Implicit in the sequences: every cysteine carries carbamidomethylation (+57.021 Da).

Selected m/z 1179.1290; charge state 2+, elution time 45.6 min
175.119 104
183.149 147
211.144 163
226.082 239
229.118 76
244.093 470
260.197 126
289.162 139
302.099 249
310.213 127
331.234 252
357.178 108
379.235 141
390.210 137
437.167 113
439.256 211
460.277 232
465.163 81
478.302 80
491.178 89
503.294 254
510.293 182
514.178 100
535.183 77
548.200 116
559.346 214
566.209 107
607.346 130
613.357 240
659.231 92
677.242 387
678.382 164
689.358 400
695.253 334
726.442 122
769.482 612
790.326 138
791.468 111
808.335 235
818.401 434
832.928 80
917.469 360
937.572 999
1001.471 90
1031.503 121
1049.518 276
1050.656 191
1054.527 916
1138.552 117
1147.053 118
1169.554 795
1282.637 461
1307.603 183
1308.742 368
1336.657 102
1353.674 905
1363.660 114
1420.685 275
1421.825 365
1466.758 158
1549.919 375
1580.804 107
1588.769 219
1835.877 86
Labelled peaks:
183.149  int(LP-CO)
211.144  int(LP)
229.118  int(VE)
260.197  y2
302.099  b3
310.213  int(PIV)
331.234  y3
379.235  int(LPAP)
437.167  a4
439.256  int(PIVE)
460.277  y4
465.163  b4
478.302  int(PAPIV)
510.293  int(PIVEA)
548.200  b5-H2O
559.346  y5
566.209  b5
607.346  int(PAPIVE)
677.242  b6-H2O
695.253  b6
769.482  y7
790.326  b7-H2O
808.335  b7
937.572  y9
1031.503  b9-H2O
1049.518  b9
1050.656  y10
1307.603  b11
1308.742  y12
1420.685  b12
1421.825  y13
1549.919  y14
1588.769  b14
Peptide matches:
  ADDYTEIKLEELPAPIVEALK (0.99)
Modifications: none
Chemical formula: C107H173N23O36
Calculated monoisotopic mass: 2356.2414 Da
Precursor mass error: +0.9 ppm
From protein: DUF2874 domain containing protein (Fjoh_0643, A5FM86)
Neutral mass: 2356.243 Da
Specificity: one end was not made by the enzyme
Residues whose order the peaks leave open: A1-D3, P13-A14, P15-I16, L20-K21

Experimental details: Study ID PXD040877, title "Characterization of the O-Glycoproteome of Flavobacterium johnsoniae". Species of origin: Flavobacterium johnsoniae UW101. Conditions of this sample: strain: UW101; extract: SDS-PAGE gel bands, trypsin digest. Enzyme used for proteolysis: trypsin. Instrument for these spectra: Orbitrap Fusion Lumos.